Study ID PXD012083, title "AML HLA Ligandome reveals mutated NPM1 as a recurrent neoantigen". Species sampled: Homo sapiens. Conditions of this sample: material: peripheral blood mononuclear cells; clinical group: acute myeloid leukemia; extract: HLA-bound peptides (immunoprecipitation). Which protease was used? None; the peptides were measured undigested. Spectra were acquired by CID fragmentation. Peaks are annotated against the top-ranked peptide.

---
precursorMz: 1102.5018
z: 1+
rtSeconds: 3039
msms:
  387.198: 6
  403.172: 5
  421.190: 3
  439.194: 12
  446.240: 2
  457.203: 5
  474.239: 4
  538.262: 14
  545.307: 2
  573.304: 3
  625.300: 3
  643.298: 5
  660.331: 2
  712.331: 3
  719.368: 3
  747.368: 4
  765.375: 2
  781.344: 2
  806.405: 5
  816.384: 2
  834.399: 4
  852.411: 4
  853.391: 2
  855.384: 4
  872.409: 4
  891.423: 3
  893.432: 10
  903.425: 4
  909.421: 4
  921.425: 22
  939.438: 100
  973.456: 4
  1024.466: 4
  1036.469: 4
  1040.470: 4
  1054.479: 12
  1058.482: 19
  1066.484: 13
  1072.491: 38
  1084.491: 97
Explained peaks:
872.409 → y(8)
973.456 → y(9) +T
387.198 → b(3) +[+42.0106]-STR
474.239 → b(4) +S
573.304 → b(5) +V
660.331 → b(6) +S
747.368 → b(7) +S
834.399 → b(8) +S
921.425 → b(9) +S
855.384 → y(8)-NH3
643.298 → b(6)-NH3
816.384 → b(8)-H2O
903.425 → b(9)-H2O
545.307 → a(5)
719.368 → a(7)
806.405 → a(8)
893.432 → a(9)
1084.491 → precursor-H2O
Proposed peptide: [+42.0106]-STRSVSSSSY (0.99)
Modifications: acetylation on the N-terminus; Molecular formula: C44H71N13O20; Calculated mass: 1101.4938 Da; Mass error: +0.6 ppm; Source protein: Vimentin (VIM, P08670); Position in protein: 2-11; Observed mass: 1101.495 Da; Order taken from the database: none